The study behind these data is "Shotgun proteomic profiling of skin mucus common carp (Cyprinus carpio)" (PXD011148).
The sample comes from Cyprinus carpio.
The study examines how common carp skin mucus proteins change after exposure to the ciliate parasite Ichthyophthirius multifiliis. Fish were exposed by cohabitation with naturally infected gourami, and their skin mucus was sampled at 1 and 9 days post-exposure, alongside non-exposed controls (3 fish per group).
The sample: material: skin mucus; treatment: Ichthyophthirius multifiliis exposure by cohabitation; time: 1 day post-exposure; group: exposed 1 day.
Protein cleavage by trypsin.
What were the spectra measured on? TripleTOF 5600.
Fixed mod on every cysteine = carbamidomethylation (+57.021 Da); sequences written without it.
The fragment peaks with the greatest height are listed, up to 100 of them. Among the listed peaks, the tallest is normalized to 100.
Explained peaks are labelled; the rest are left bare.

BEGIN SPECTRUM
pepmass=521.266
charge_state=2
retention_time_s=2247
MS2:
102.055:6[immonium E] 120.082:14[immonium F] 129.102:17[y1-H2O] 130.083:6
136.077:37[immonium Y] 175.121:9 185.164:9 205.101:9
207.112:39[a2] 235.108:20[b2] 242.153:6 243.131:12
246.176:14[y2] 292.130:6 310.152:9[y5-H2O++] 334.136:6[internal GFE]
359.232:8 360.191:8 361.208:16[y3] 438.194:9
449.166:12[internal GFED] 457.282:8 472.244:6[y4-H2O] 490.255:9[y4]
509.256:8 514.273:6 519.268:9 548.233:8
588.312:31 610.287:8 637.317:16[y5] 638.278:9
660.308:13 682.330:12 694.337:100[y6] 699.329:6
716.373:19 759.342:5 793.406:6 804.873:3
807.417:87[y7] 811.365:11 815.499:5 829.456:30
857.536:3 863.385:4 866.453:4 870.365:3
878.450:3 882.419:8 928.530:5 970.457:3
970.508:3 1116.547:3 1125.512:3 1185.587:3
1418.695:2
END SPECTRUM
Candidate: AYIGFEDVK [almost certain, 99%]
Chemical formula: C49H72N10O15
Monoisotopic mass: 1040.5179 Da
Matched intensity: 56%
Bond coverage: 6 of 8
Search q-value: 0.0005
Order taken from the database: A1-Y2, V8-K9